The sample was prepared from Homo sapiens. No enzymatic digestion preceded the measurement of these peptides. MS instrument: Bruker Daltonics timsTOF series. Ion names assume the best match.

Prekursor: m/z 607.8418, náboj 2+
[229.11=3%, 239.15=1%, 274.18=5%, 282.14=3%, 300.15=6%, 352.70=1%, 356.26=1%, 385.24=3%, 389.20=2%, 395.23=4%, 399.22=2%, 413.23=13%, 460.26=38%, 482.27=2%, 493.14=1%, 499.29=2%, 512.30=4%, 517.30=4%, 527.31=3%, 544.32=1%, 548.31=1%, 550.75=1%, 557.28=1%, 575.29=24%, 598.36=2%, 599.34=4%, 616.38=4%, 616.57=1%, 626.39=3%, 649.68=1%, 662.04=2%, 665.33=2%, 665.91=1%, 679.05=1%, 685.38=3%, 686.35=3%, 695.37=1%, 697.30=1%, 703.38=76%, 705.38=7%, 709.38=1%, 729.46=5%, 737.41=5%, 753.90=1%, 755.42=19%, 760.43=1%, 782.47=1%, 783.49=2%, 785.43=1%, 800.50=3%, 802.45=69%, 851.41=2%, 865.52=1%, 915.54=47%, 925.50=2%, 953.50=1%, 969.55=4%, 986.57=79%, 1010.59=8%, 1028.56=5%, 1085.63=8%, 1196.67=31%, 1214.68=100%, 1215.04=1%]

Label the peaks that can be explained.
y(3)+ 460.26, y(4)+ 575.29, y(5)+ 703.38, y(6)+ 802.45, y(7)+ 915.54, y(8)+ 986.57, y(9)+ 1085.63, b(2)+ 229.11, b(3)+ 300.15, b(4)+ 413.23, b(5)+ 512.30, b(7)+ 755.42, b(9)+ 1010.59, y(4)-H2O+ 557.28, y(5)-H2O+ 685.38, y(5)-NH3+ 686.35, y(6)-NH3+ 785.43, y(8)-NH3+ 969.55, b(3)-H2O+ 282.14, b(4)-H2O+ 395.23, b(7)-H2O+ 737.41, a(4)+ 385.24, parent-NH3++ 599.34, parent+ 1214.68, internal-KDVR 499.29

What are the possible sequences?
EVALVKDVRW
Certainty: 0.99
Other contenders: none close

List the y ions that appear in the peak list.
y3, y4, y5, y6, y7, y8 and y9.

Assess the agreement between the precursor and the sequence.
The error is -10.6 ppm, given a calculated m/z of 607.8482.

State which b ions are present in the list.
b2, b3, b4, b5, b7 and b9.